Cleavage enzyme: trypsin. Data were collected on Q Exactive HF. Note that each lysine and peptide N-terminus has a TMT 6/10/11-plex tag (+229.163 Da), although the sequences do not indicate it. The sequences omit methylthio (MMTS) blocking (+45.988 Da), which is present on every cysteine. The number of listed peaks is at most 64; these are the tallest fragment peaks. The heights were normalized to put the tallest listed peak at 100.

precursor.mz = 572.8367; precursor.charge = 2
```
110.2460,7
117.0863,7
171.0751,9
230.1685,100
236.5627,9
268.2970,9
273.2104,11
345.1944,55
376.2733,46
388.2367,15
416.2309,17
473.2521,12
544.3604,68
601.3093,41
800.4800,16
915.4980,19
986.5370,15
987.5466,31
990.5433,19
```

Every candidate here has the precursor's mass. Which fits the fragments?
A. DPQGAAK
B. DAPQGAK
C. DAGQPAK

DAGQPAK, candidate C.

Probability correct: 98%
Peak assignments: [(230.1685, "cleaved tag"), (345.1944, "b1"), (376.2733, "y1"), (388.2367, "a2"), (416.2309, "b2"), (473.2521, "b3"), (544.3604, "y3"), (601.3093, "b4"), (800.4800, "y6")]